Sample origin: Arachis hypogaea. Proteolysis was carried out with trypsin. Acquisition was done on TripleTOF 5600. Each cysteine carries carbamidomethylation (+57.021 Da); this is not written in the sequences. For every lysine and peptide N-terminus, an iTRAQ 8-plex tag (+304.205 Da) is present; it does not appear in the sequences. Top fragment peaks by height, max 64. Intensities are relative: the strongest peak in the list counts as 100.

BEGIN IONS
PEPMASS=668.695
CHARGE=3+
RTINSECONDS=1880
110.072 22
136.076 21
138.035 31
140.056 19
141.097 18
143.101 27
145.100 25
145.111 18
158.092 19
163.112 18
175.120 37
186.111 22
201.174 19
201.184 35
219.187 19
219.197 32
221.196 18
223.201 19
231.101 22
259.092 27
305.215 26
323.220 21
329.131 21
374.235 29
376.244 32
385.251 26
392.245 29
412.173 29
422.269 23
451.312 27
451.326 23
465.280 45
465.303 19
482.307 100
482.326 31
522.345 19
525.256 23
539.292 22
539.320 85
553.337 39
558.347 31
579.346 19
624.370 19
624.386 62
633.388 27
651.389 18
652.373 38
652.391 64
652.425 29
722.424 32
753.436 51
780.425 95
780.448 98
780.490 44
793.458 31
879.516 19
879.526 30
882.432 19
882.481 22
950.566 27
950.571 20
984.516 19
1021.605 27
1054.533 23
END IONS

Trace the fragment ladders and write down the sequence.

The neutral mass calculated from the precursor m/z 668.695 and charge 3+ is 2003.063 Da.

y series, reading in from the C-terminus, initial value water plus a proton (19.018):
y1 175.120: +156.102 = R
y3 385.251: +210.131 = a gap that could be L/I + P
y4 482.307: +97.056 = P
y5 553.337: +71.030 = A
y6 624.386: +71.049 = A
y7 753.436: +129.050 = E
y8 882.481: +129.045 = E
The last y ion falls 1121.59 short of MH+, which corresponds to a gap of unknown composition

With a proton (1.007) as the starting point, the b ladder from the N-terminus reads:
b1 392.245: +391.238 = S with the terminal +304.21
b2 539.320: +147.075 = F
b3 652.391: +113.071 = L/I
b4 780.448: +128.057 = Q
b5 879.526: +99.078 = V
b6 950.566: +71.040 = A
b7 1021.605: +71.039 = A

Given the precursor mass, the b ion at 1021.605 and the y ion at 882.481 break bonds that are 100.99 apart: T

What the steps support is SFLQVAATEEAAP<210.131>R; they leave the rest open. Mass does not tell L from I, so L stands for either.

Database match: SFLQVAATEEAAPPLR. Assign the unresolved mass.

210.131 = PL (calculated 210.137)
Peptide mass: 2003.099 Da (calculated).

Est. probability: 0.99
Peak annotations: 482.307 (y4), 780.448 (b4), 539.320 (b2), 652.391 (b3), 624.386 (y6), 753.436 (y7), 465.280 (y4-NH3), 553.337 (y5), 175.120 (y1), 879.526 (b5), 392.245 (b1), 950.566 (b6), 1021.605 (b7), 385.251 (y3), 305.215 (whole tag), 1054.533 (y10), 882.481 (y8), 158.092 (y1-NH3)